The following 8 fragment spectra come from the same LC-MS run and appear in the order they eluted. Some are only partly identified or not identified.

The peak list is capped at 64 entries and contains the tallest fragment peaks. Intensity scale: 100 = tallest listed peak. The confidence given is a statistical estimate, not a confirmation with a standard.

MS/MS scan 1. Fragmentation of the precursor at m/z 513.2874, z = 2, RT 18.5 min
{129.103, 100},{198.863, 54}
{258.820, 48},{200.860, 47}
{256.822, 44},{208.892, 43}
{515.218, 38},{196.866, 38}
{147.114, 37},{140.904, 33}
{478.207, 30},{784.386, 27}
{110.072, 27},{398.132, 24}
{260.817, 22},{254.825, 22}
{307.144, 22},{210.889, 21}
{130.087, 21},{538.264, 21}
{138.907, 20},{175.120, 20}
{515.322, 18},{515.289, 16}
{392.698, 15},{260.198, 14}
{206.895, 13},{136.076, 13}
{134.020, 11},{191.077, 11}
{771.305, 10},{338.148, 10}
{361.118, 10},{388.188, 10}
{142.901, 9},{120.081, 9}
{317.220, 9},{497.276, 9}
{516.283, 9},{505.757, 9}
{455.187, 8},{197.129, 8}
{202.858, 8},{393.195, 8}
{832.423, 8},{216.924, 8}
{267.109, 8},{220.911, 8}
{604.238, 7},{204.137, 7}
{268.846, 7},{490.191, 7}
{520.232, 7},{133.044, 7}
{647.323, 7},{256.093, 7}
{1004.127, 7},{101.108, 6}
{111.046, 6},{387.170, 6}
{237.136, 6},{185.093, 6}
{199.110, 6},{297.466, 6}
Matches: unknown

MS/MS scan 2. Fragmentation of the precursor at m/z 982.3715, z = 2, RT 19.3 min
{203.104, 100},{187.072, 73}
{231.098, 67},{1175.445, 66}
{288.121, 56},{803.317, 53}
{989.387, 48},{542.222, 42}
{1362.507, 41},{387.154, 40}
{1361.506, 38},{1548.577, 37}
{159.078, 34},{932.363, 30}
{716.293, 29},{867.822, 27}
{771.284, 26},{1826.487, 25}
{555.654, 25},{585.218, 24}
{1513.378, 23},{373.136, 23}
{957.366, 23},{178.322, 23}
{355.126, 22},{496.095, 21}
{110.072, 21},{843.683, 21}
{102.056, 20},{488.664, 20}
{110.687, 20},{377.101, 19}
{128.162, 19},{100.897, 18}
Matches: {"TEGEGEGEGEGESSSHQEE": 0.99}
Order not fixed by the main ion series: T1-E2, E4-E6, G7-E8, G9-E10, H16-E19
Matched peaks:
542.222 y4
716.293 y6 +SS
803.317 y7 +S
932.363 y8 +E
989.387 y9 +G
1175.445 y11 +GE
1361.506 y13 +GE
231.098 b2 +TE
288.121 b3 +G
387.154 y3-H2O
585.218 b6-H2O
771.284 b8-H2O
203.104 a2
159.078 internal EG-CO
187.072 internal EG
373.136 internal EGEG
102.056 imm. E
110.072 imm. H
1362.507 y13 isotope

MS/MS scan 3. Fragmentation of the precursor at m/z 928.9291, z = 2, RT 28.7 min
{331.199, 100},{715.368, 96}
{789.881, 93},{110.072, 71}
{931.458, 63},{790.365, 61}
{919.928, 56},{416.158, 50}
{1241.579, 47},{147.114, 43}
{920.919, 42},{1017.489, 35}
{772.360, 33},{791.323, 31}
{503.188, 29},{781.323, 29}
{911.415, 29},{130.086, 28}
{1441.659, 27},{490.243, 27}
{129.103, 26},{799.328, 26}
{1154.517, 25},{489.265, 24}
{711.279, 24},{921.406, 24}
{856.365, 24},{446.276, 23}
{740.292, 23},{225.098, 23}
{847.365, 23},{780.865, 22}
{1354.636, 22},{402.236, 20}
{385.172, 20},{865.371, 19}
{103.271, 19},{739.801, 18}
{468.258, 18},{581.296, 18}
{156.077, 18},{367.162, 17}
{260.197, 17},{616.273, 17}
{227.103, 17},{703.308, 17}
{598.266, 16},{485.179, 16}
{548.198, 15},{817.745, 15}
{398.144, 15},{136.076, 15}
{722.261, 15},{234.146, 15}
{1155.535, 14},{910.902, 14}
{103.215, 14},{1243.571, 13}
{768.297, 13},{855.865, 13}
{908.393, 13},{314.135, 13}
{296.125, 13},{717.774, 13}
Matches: unknown

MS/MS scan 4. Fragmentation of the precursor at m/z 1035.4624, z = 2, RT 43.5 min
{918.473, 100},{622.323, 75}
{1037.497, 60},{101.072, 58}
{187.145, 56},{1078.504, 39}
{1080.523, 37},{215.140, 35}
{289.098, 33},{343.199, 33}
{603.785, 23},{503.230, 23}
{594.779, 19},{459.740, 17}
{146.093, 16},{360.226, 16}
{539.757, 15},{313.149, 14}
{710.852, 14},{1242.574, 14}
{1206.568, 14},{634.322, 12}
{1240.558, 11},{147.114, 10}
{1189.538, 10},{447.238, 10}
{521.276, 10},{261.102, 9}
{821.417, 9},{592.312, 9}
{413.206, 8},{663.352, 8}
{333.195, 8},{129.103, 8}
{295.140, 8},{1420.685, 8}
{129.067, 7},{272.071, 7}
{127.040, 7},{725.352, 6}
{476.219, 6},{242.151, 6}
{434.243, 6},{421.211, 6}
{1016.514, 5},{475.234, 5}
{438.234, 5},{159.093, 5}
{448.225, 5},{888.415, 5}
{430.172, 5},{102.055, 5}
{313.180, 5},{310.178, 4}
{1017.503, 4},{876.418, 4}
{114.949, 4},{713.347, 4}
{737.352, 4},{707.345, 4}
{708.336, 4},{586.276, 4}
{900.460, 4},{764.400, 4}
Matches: unidentified

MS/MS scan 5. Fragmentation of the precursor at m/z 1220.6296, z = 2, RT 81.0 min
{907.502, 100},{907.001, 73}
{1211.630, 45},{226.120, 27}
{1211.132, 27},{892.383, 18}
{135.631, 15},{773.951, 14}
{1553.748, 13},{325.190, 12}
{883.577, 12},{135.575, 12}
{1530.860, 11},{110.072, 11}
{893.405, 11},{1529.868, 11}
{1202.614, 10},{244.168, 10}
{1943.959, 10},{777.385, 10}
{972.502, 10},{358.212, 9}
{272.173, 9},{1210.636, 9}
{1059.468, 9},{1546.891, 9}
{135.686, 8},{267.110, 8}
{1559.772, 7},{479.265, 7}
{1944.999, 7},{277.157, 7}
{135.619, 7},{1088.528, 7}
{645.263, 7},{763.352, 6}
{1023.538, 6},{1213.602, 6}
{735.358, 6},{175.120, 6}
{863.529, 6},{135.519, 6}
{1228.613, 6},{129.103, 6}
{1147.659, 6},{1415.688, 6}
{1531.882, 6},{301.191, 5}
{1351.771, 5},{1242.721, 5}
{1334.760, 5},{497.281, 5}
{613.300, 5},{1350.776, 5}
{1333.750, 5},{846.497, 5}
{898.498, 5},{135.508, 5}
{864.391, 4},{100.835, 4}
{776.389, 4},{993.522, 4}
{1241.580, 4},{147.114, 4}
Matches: none found

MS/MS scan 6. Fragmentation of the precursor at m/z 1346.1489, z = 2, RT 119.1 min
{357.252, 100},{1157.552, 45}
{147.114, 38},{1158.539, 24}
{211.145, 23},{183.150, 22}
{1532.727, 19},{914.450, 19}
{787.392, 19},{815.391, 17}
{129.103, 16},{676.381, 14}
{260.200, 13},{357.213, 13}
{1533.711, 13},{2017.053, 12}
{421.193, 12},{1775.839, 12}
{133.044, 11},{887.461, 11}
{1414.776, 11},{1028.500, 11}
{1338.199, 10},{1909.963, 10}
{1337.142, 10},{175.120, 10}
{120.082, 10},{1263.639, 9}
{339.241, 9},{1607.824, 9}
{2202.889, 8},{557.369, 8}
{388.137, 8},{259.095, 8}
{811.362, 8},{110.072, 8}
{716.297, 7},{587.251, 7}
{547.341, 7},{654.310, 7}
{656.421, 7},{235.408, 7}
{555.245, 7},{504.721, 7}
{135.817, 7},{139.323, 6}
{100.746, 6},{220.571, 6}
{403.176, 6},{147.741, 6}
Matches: not identified

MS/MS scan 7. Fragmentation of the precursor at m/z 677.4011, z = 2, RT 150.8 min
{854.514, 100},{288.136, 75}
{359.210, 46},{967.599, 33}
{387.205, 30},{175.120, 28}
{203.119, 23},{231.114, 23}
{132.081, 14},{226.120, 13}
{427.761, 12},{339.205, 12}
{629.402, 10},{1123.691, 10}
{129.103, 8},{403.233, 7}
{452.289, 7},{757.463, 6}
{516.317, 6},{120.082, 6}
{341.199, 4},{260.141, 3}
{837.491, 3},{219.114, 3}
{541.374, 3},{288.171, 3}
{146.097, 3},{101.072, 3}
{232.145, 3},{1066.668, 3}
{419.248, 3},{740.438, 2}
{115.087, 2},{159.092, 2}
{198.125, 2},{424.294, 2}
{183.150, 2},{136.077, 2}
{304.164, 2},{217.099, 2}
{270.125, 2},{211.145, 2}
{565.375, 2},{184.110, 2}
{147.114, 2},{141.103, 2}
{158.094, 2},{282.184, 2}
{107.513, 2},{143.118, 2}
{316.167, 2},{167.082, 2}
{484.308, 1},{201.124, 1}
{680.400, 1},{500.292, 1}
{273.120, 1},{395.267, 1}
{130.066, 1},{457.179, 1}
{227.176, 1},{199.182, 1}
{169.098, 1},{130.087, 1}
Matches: unidentified

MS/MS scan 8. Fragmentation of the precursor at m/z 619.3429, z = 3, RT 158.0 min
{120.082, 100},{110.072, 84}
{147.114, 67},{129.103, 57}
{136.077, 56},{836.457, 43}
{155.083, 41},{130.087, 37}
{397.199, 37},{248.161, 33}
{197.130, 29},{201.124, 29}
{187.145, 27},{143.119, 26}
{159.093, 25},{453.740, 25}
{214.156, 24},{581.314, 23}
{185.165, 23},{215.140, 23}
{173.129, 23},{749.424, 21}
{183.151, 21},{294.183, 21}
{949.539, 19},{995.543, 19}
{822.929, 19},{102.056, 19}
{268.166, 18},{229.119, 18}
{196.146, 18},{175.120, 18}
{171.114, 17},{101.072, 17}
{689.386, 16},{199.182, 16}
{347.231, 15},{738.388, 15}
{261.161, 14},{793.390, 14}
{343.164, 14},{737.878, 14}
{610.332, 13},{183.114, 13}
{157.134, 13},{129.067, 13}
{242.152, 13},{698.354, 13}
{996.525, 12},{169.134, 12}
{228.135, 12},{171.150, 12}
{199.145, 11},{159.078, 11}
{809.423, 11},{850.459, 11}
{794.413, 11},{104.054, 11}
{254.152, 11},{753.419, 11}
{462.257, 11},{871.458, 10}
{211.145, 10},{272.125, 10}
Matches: {"LPGISETAHIFAGVDVTK selected as M+1": 0.90}
Order not fixed by the main ion series: S5-H9, A12-V14
Matched peaks:
147.114 y1 +K
248.161 y2 +T
347.231 y3 +V
462.257 y4 +D
689.386 y7 +AGV
836.457 y8 +F
949.539 y9 +I
737.878 y14^2+
822.929 y16^2+ +GI
871.458 y17^2+ +P
581.314 y17^3+
211.145 b2 +LP
268.166 b3 +G
453.740 b9^2+
129.103 y1-H2O
130.087 y1-NH3
610.332 b12-H2O^2+
183.151 a2
228.135 internal AGV
272.125 internal GVD
343.164 internal AGVD
102.056 imm. E
110.072 imm. H
120.082 imm. F

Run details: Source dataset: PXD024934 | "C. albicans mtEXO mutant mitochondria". Sample origin: Candida albicans. Sample details: material: isolated mitochondria; extract: FASP trypsin digest. Digest: trypsin. Instrument: LTQ Orbitrap Elite; fragmentation: HCD.